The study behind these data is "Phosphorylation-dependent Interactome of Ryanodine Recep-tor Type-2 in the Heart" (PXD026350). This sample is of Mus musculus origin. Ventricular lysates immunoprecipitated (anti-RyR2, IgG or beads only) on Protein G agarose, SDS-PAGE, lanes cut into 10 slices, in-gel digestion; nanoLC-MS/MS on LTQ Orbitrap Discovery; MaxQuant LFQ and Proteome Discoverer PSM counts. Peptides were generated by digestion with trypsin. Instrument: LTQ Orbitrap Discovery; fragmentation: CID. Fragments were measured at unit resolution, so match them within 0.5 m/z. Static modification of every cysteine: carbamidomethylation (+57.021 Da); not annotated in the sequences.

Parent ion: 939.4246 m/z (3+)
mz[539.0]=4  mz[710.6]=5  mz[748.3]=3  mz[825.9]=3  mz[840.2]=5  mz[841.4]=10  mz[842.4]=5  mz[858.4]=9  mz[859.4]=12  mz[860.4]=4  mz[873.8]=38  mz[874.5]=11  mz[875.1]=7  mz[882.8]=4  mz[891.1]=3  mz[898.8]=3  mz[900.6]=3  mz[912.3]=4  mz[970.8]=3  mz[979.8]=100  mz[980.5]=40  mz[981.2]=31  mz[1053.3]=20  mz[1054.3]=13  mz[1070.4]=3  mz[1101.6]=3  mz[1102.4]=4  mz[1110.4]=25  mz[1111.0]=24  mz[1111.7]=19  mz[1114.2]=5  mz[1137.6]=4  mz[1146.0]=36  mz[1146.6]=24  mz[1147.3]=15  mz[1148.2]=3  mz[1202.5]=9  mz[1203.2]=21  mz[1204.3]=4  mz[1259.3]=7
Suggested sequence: VAELLANM[Oxidation]PDPTQ[Deamidated]DEVRGDEEEGER
Est. probability: 0.70
Also possible: anything else (0.30)
Precursor neutral mass: 2815.252 Da
Labelled peaks: y12^2 (710.6); y6 (748.3); b8-NH3 (841.4); b8-NH3 isotope (842.4); b8 (858.4); y15^2 (873.8); y17^2 (979.8); y18^2 or b10-NH3 (1053.3); b10 (1070.4); y19-H2O^2 (1101.6); y19^2 (1110.4); y20^2 (1146.0); y21^2 (1202.5); y22^2 (1259.3)